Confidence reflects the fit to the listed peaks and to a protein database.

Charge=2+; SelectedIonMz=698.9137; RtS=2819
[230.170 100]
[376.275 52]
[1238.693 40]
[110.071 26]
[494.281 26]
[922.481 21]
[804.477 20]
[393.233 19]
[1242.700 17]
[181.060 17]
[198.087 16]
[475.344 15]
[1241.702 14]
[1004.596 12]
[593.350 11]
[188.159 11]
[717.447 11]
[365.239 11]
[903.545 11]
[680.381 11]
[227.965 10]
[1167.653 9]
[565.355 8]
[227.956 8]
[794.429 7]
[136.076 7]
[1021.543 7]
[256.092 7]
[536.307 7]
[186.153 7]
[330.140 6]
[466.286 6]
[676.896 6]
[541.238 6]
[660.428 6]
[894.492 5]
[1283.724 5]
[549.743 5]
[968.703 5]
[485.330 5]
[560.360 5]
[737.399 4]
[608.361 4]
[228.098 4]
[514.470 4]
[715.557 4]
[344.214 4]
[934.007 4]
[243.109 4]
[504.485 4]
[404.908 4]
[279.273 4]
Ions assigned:
136.076: Y immonium
230.170: cleaved tag
243.109: int GGQ
330.140: int SGGQ
365.239: a1
376.275: y1
393.233: b1
466.286: a2
475.344: y2
494.281: b2
565.355: a3
593.350: b3
660.428: y4
680.381: b4
717.447: y5
737.399: b5
794.429: b6
804.477: y6
894.492: a7
903.545: y7
922.481: b7
1004.596: y8
1021.543: b8
Plausible peptides:
- (+229.16)-YTVSGGQVK(+229.16)	almost certain, 99%
Modified residues: a TMT 6/10/11-plex tag on the N-terminus and a TMT 6/10/11-plex tag on K9 | Chemical formula: C57[13C]8H107N13[15N]2O18 | Bonds covered: 8 of 8 | Source protein: RE31492p (vari, Q8SXI6) | Residues: 263-271 | Neutral mass: 1395.813 Da

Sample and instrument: Taxonomy: Drosophila melanogaster. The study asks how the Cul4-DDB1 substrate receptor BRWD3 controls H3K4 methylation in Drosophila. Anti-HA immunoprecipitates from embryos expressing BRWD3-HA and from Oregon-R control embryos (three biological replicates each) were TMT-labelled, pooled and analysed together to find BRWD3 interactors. Sample conditions: material: embryos; time: 18-24 h after egg laying; extract: anti-HA immunoprecipitation; mixed conditions: BRWD3-HA IP and Oregon-R control IP, 3 replicates each. Digested with trypsin. Instrument and fragmentation method: Orbitrap Fusion, HCD.